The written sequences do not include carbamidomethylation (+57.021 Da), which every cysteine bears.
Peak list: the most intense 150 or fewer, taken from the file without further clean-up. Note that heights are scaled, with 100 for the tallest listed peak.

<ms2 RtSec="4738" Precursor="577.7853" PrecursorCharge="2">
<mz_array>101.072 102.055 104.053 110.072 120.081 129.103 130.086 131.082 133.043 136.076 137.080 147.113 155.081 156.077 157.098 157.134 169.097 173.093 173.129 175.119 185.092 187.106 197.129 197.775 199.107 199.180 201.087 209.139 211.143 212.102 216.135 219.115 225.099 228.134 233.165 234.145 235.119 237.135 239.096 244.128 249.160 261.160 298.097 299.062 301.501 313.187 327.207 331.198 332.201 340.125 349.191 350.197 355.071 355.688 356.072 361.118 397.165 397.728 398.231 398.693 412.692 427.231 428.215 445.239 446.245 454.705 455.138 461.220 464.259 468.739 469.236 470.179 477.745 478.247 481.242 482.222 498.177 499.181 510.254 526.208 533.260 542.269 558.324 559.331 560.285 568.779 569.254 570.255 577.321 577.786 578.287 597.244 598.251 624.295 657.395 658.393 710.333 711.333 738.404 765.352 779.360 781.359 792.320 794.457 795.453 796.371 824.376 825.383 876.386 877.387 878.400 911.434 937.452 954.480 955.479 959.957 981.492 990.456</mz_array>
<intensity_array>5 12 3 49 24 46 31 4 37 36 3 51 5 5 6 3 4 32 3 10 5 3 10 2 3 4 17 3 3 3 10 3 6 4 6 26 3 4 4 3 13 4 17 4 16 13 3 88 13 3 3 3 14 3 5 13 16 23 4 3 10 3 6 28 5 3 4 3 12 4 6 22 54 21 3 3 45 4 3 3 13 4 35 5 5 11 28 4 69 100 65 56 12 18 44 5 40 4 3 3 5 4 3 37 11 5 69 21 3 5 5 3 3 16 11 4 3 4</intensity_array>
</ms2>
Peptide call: AECHVINPSK (99%)
Modifications: only the fixed ones; Precursor mass error: +0.9 ppm; Bonds covered: 9 of 9; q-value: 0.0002; Precursor neutral mass: 1153.556 Da; Termini: one end was not made by the enzyme
Matched peaks: [(577.786, "p^2+"), (331.198, "y3"), (824.376, "b7"), (578.287, "p^2+ 13C"), (597.244, "b5"), (477.745, "y8^2+"), (147.113, "y1"), (110.072, "Imm-H"), (129.103, "y1-18"), (498.177, "b4"), (657.395, "y6"), (710.333, "b6"), (794.457, "y7"), (133.043, "Imm-C(cam)"), (558.324, "y5"), (173.093, "a2"), (130.086, "y1-17"), (569.254, "a5"), (445.239, "y4"), (234.145, "y2"), (397.728, "y7^2+"), (470.179, "a4"), (478.247, "y8^2+ 13C"), (825.383, "b7 13C"), (201.087, "b2"), (298.097, "internal CH"), (397.165, "internal CHV"), (954.480, "y8"), (313.187, "y3-18"), (361.118, "b3"), (332.201, "y3 13C"), (533.260, "y9-18^2+"), (102.055, "Imm-E"), (598.251, "b5 13C"), (464.259, "internal HVIN"), (955.479, "y8 13C"), (795.453, "y7 13C"), (568.779, "p-18^2+"), (216.135, "y2-18"), (412.692, "b7^2+"), (469.236, "y8-17^2+"), (428.215, "y4-17"), (157.098, "internal PS-28"), (446.245, "y4 13C"), (185.092, "internal PS"), (658.393, "y6 13C"), (559.331, "y5 13C"), (237.135, "internal HV"), (499.181, "b4 13C"), (542.269, "y9^2+"), (990.456, "b9-18"), (711.333, "b6 13C"), (228.134, "internal IN"), (468.739, "y8-18^2+"), (570.255, "a5 13C"), (398.231, "y7^2+ 13C"), (209.139, "internal HV-28"), (461.220, "b8^2+"), (427.231, "y4-18"), (526.208, "internal ECHV"), (937.452, "y8-17"), (212.102, "internal NP"), (510.254, "internal CHVI")]

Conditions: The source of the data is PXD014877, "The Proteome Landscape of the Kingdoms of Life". Experimental condition: organism: Gallus gallus; fraction: high-pH fraction 7. Proteolysis: trypsin. Recorded with HCD fragmentation (instrument: Q Exactive).